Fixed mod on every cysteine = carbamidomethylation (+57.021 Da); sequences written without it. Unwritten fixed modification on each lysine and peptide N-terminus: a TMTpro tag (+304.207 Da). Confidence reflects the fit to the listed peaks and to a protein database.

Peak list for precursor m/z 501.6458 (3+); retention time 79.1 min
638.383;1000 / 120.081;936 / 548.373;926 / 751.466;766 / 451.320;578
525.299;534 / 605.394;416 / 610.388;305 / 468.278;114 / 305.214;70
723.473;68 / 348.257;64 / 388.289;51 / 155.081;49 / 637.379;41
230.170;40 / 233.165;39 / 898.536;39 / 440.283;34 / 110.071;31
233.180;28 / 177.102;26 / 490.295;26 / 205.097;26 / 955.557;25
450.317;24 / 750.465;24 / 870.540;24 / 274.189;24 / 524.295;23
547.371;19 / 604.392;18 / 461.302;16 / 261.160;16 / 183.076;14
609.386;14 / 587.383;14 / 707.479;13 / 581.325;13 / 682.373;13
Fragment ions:
451.32	y1
548.37	y2
605.39	y3
468.28	b1
525.30	b2
638.38	b3
751.47	b4
898.54	b5
955.56	b6
587.38	y3-H2O
440.28	a1
610.39	a3
723.47	a4
870.54	a5
155.08	int GP
177.10	int FG-CO
205.10	int FG
233.17	int LF-CO
261.16	int LF
120.08	F immonium
305.21	tag ion
Top hit: YGILFGPK (firm, 99%)
Theoretical neutral mass: 1501.9154 Da
Explained intensity: 92%
Backbone bonds with an ion: 7 of 7
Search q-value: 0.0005
Specificity: one end was not made by the enzyme
Order not shown by the fragments: none

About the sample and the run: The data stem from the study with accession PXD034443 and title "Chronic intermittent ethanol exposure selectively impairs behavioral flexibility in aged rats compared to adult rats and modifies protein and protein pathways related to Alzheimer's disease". The sample is from Rattus norvegicus. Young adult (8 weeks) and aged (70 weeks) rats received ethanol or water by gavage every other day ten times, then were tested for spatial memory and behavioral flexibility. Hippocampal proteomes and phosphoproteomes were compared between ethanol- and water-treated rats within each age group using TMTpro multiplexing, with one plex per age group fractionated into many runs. Conditions of this sample: material: hippocampus; time: aged (70 weeks old at start); tmt mix: ethanol gavage and water gavage rats; fraction: 1. Protein cleavage by trypsin. Data were collected on Q Exactive HF.